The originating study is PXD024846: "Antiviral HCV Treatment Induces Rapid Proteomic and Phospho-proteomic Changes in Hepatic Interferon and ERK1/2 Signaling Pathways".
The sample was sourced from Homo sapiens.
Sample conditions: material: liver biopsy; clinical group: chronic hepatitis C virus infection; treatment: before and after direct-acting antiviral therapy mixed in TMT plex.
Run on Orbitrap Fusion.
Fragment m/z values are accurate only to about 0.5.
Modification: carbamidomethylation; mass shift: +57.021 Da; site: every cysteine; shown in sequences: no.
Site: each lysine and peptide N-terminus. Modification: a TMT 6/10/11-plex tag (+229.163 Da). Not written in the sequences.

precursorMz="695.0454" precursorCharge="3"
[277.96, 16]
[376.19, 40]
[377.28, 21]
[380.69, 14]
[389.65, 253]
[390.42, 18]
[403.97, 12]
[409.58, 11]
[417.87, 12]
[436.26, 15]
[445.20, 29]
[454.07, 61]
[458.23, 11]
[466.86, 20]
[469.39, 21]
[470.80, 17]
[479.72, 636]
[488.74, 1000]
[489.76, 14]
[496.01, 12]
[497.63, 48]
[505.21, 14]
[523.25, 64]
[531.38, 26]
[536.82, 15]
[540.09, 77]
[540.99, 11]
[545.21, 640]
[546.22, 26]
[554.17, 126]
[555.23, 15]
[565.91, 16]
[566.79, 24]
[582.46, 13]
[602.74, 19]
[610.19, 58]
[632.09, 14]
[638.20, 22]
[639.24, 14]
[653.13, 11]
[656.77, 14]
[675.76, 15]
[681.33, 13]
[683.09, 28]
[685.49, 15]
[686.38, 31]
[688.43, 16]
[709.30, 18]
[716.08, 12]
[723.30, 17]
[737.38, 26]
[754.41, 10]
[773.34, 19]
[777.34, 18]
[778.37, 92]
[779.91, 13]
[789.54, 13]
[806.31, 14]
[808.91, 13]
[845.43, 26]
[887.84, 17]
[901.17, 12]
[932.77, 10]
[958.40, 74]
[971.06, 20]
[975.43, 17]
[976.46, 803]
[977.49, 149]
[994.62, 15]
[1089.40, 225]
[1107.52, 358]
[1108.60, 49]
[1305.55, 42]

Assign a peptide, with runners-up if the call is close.
QS(ph)LPATSIPTPASFK
P(correct): 0.95

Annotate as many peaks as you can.
mz,ion
376.19,y1
523.25,y2
778.37,y5
389.65,y5^2
976.46,y7
488.74,y7^2
545.21,y8^2
638.20,b3
497.63,b7^2
1107.52,b8
554.17,b8^2
1305.55,b10
737.38,b12^2
958.40,y7-H2O
479.72,y7-H2O^2
845.43,b14-H2O^2
1089.40,b8-H2O or y8
977.49,y7 iso1
1108.60,b8 iso1

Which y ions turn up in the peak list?
y1, y2, y5, y7 and y8.

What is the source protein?
E3 SUMO-protein ligase RanBP2 (RANBP2, P49792), residues 1508 to 1522.

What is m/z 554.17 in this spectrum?
For m/z 554.17, the assignment is b8^2: the first 8 residues (QSLPATSI), charge 2+.